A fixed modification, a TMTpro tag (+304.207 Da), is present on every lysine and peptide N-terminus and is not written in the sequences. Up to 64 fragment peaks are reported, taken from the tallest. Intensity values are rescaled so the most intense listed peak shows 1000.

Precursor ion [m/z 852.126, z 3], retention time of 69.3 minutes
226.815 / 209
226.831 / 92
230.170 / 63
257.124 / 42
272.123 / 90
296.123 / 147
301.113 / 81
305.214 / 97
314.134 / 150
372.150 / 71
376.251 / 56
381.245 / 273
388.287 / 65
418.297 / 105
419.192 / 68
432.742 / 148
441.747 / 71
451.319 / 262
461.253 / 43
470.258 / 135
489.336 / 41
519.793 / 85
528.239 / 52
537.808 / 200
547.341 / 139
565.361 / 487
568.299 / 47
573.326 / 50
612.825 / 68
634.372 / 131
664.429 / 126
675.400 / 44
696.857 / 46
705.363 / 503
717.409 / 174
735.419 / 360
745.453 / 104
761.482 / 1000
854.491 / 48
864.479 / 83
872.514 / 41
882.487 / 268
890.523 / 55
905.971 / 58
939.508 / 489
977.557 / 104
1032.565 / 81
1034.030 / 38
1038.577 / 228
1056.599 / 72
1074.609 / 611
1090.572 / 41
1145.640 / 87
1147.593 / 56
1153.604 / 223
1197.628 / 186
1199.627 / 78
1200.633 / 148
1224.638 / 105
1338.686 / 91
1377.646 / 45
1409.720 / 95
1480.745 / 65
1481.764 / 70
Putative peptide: LESTFGVDANAAPSEPVNK
Posterior probability: 99%
Other contenders: n/a
Modifications: only the fixed ones | Monoisotopic mass: 2553.3572 Da | Intensity explained: 72% | Backbone bonds with an ion: 18 of 18 | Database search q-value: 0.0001 | Protein: Alkyl hydroperoxide reductase, subunit F (ahpF, Q6MK91) | Protein positions: 195-213 | Observed mass: 2553.356 Da
Marked peaks: 761.482 -> y4; 1074.609 -> y7; 939.508 -> b6; 565.361 -> y2; 735.419 -> b4; 381.245 -> y4²⁺; 882.487 -> b5; 451.319 -> y1; 1038.577 -> b7; 1153.604 -> b8; 537.808 -> y7²⁺; 717.409 -> b4-H2O; 314.134 -> internal PSE; 296.123 -> internal PSE-H2O; 547.341 -> b2; 634.372 -> b3; 664.429 -> y3; 1224.638 -> b9; 418.297 -> b1; 977.557 -> y6; 305.214 -> whole tag; 1409.720 -> b11; 1338.686 -> b10; 272.123 -> internal GVD; 1145.640 -> y8; 864.479 -> b5-H2O; 301.113 -> internal DAN; 1056.599 -> y7-H2O; 372.150 -> internal DANA; 419.192 -> internal FGVD; 1480.745 -> b12; 890.523 -> y5; 573.326 -> y8²⁺; 854.491 -> a5; 257.124 -> internal ANA; 872.514 -> y5-H2O

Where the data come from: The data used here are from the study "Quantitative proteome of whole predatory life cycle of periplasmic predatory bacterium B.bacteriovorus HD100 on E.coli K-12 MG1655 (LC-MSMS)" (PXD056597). The sample was sourced from Bdellovibrio bacteriovorus HD100. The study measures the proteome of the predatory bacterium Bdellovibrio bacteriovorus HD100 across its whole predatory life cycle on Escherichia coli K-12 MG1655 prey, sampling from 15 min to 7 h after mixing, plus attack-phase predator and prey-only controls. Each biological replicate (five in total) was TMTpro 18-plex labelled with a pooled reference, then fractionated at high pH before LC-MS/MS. Sample details: strain: HD100 and K-12 MG1655; material: cell pellet; genotype: wild type; medium: Ca/HEPES buffer. The sample was digested using trypsin. MS/MS acquired on Orbitrap Fusion Lumos.